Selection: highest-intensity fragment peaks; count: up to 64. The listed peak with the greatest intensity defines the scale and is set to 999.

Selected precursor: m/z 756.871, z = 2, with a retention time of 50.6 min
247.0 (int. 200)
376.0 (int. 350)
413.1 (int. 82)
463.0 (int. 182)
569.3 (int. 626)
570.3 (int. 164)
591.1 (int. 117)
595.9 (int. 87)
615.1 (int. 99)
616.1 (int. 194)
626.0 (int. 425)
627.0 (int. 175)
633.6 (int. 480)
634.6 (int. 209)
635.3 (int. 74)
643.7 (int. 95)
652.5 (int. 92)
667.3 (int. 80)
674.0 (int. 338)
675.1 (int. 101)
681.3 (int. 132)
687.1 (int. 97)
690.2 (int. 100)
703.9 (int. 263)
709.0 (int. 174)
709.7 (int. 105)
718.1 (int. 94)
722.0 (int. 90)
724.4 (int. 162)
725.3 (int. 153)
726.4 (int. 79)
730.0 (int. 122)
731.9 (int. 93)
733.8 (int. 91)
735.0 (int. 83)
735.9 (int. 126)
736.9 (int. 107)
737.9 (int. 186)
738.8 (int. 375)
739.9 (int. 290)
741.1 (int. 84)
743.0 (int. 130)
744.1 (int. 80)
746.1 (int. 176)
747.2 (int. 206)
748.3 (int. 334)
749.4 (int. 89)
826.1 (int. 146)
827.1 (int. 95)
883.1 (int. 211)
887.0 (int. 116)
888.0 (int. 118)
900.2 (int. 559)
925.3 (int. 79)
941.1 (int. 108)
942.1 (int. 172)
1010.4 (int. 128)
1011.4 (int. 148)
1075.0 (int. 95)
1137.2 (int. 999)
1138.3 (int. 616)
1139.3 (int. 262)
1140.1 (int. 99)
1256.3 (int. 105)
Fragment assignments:
ion	m/z
y5	463.0
y6 +Y	626.0
y8 +SI	826.1
y9 +D	941.1
y11 +PV	1137.2
y11^2	569.3
y12^2 +E	633.6
b2 +VF	247.0
b6	687.1
y4 or b3	376.0
y6+i	627.0
y8+i	827.1
y11+i	1138.3
Proposed sequence: VFEPVDSIYSSGGR (confident)
Modifications: none
Formula: C67H101N17O23
Calculated mass: 1511.7256 Da
Matched intensity: 37%
Bond coverage: 6 of 13
Measured neutral mass: 1511.727 Da

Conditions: Digestion enzyme: trypsin. Fragmentation technique: CID. Low-resolution MS/MS; allow 0.5 m/z on fragment masses.